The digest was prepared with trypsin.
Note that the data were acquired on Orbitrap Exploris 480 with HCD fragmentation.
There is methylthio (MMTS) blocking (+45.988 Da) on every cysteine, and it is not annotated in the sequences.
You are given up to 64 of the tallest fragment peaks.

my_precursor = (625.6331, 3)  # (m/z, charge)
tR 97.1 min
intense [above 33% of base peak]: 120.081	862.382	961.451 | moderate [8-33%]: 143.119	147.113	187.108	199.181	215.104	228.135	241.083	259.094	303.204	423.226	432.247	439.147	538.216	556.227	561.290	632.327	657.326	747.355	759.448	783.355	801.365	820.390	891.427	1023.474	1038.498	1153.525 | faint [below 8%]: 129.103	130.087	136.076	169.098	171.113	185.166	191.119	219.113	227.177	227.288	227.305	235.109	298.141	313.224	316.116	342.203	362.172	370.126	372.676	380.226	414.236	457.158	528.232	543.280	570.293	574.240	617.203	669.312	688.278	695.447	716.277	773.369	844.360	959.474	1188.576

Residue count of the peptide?
Length: 18 residues.

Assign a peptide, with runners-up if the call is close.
{"EEESVLGGIVDDAEEGVK": "very strong, 99%"}

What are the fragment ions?
147.11: y1
303.20: y3
432.25: y4
561.29: y5
632.33: y6
747.36: y7
862.38: y8
961.45: y9
1188.58: y12
259.09: b2
574.24: b5
801.37: b8
129.10: y1-H2O
130.09: y1-NH3
414.24: y4-H2O
543.28: y5-H2O
241.08: b2-H2O
370.13: b3-H2O
457.16: b4-H2O
556.23: b5-H2O
669.31: b6-H2O
783.36: b8-H2O
773.37: a8
143.12: int. LG-CO
169.10: int. SV-H2O
171.11: int. LG
187.11: int. SV
215.10: int. VD
228.14: int. LGG
316.12: int. DAE

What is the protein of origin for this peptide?
Translocase of chloroplast 159, chloroplastic (TOC159, O81283), residues 365 to 382; it is shared, with other genes numbering 4.